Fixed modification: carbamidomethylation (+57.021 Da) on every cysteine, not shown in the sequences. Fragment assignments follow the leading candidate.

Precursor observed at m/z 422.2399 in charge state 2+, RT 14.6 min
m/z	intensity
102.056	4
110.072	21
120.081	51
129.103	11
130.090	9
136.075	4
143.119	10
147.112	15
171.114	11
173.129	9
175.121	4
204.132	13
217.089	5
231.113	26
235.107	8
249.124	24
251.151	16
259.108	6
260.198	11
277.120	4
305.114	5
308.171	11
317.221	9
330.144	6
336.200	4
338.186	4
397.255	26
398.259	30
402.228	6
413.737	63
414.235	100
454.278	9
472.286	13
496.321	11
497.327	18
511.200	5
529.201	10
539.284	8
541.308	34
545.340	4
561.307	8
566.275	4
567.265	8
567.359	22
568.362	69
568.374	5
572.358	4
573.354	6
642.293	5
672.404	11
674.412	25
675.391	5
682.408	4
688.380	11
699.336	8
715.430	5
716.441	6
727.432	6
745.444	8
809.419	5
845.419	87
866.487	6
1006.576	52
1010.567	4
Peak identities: y1 = 147.11, y2 = 260.20, y3 = 397.26, y4 = 496.32, y5 = 567.36, b2 = 277.12, y1-H2O = 129.10, b2-H2O = 259.11, b3-H2O = 330.14, b5-H2O = 566.28, a1 = 102.06, a2 = 249.12, int. AVH = 308.17, immonium H = 110.07, immonium F = 120.08
Top hit: EFAVHLK (0.99)
Formula: C40H62N10O10; Error: +0.2 ppm; Explained intensity: 23%; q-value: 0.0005; Stretches of unproven order: E1-F2

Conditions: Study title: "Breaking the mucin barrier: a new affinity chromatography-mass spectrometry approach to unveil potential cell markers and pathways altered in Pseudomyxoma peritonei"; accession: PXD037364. The study's record names Homo sapiens and Trypanosoma cruzi cruzi. Proteins were proteolysed with trypsin. The instrument was TripleTOF 6600.